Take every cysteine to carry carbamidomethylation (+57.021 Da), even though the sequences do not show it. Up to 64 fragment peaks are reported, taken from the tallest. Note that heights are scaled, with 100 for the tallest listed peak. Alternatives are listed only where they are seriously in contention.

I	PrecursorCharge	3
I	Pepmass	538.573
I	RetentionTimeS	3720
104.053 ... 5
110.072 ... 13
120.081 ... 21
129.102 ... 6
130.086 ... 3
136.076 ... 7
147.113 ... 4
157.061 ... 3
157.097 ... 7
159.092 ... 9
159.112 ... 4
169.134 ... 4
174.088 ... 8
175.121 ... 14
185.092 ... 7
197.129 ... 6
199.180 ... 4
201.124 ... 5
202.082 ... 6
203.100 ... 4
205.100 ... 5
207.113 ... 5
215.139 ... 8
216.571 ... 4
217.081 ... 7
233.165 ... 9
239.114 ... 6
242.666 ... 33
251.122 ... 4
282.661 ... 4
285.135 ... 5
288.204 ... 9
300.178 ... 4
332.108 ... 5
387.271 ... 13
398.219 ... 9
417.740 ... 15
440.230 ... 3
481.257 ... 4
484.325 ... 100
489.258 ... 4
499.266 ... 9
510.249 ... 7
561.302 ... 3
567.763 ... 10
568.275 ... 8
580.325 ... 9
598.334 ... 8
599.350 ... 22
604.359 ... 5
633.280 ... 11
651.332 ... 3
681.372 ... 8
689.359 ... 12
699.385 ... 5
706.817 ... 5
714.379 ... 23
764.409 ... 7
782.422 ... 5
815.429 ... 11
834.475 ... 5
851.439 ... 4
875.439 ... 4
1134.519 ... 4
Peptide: NSFMN[Deamidated]GSWGAEERK
Certainty: almost certain
Elemental formula: C68H100N20O24S
Theoretical neutral mass: 1612.6940 Da
Matched intensity: 20%
Bond coverage: 8 of 13
Species: Mus musculus
Neutral mass: 1612.697 Da
Residues the ladder does not order: N1-S2, G6-S7, G9-A10, E11-R13
Peak assignments: imm. M (104.053) | imm. F (120.081) | y1-H2O (129.102) | y1-NH3 (130.086) | y1 (147.113) | imm. W (159.092) | a2 (174.088) | b2 (202.082) | y9++ (510.249) | y4 (561.302) | y10++ (567.763) | y11++ (633.280) | y6 (689.359) | y12++ (706.817) | y7 (875.439) | y10 (1134.519)

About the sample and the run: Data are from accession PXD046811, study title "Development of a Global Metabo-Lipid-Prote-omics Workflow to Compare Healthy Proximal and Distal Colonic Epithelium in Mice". Biological source: Mus musculus. The sample: genotype: wild type; health: healthy. Protease used: trypsin. Acquired on Q Exactive HF-X with HCD.